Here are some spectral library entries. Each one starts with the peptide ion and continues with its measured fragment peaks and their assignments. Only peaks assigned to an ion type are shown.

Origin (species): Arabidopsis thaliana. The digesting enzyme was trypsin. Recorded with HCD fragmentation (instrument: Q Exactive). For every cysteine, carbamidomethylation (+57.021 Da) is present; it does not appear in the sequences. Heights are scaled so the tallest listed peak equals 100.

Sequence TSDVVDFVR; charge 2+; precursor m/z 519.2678
120.081 41 Imm-F
158.093 4 y1-NH3
161.092 52 a2
171.077 16 b2-H2O
175.119 28 y1
187.108 24 internal-DV-CO
189.087 28 b2
203.066 5 internal-SD
215.104 10 internal-DV
257.162 8 y2-NH3
263.102 4 internal-DF
274.188 5 y2
286.103 41 b3-H2O
302.133 4 internal-SDV
304.114 48 b3
362.172 8 internal-VDF
375.186 9 a4
403.181 7 b4
404.231 6 y3-NH3
421.257 58 y3
429.199 4 internal-DVVD
461.240 2 internal-VVDF
536.283 54 y4
618.324 2 y5-NH3
635.352 100 y5
734.422 54 y6
832.427 4 y7-NH3
849.448 85 y7
918.470 4 y8-H2O
936.478 22 y8
Match confidence: 0.99

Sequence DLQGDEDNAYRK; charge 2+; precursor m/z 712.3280
101.071 32 Imm-Q
129.102 6 y1-H2O
147.113 7 y1
201.124 100 a2
229.119 22 b2
235.108 2 internal-AY
245.076 2 internal-DE
301.116 8 internal-QGD
303.215 9 y2
357.177 8 b3
439.212 2 y7-H2O++
466.277 6 y3
534.244 5 y9++
589.266 25 y10-H2O++
589.760 49 y10-NH3++
598.273 11 y10++
634.333 2 y5-NH3
651.359 29 y5
654.813 5 y11++
703.325 3 parent-H2O++
703.820 6 parent-NH3++
766.385 15 y6
895.428 21 y7
1049.462 5 y9-H2O
1050.451 9 y9-NH3
1067.478 49 y9
1195.538 7 y10
Match confidence: 0.99

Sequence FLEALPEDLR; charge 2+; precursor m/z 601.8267
120.081 91 Imm-F
175.119 16 y1
201.088 5 internal-EA
201.123 45 internal-DL-CO
215.140 15 internal-LE-CO
229.118 14 internal-DL
233.165 100 a2
243.133 13 internal-LE
261.160 44 b2
271.179 5 y2-NH3
288.203 77 y2
314.172 15 internal-LEA
315.168 6 y5++
390.203 19 b3
403.231 7 y3
461.241 7 b4
611.318 5 y5-H2O
612.304 15 y5-NH3
629.327 95 y5
742.410 17 y6
813.449 43 y7
942.494 44 y8
Match confidence: 0.99

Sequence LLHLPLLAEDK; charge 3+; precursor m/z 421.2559
102.055 5 Imm-E
110.072 36 Imm-H
129.102 31 y1-H2O
130.086 19 y1-NH3
147.113 33 y1
157.134 11 internal-LA-CO
173.092 10 internal-AE-CO
183.150 9 internal-LP-CO
185.129 12 internal-LA
199.181 7 a2
201.088 10 internal-AE
211.145 8 internal-LP
223.156 20 internal-LH-CO
227.067 3 internal-ED-H2O
227.176 3 b2
244.129 10 y2-H2O
245.077 4 internal-ED
245.113 8 y2-NH3
251.151 34 internal-LH
262.140 73 y2
287.689 7 b5++
314.171 2 internal-LAE
316.114 6 internal-AED
324.230 9 internal-LPL
346.224 13 b3-H2O
364.235 100 b3
373.172 36 y3-H2O
391.184 14 y3
449.323 12 a4
461.288 23 internal-LHLP
462.221 63 y4
477.319 38 b4
574.373 22 b5
575.298 30 y5
659.460 4 a6
687.454 11 b6
785.442 4 y7
Match confidence: 0.99

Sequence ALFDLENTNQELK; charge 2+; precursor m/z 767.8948
120.081 100 Imm-F
129.103 6 y1-H2O
147.113 17 y1
157.134 82 a2
185.129 57 b2
201.124 7 internal-DL-CO
215.139 4 internal-LE-CO
216.098 5 internal-NT
229.119 4 internal-DL
233.165 6 internal-LF-CO
235.108 6 internal-FD-CO
243.133 7 internal-LE
244.093 6 internal-EN
260.198 14 y2
261.162 5 internal-LF
263.104 24 internal-FD
371.233 5 y3-H2O
376.187 21 internal-LFD
389.239 13 y3
447.225 26 b4
500.273 5 y4-NH3
517.298 6 y4
631.340 21 y5
732.390 20 y6
829.411 25 y7-NH3
846.437 41 y7
957.461 4 y8-H2O
975.480 30 y8
1203.583 6 y10
Match confidence: 0.99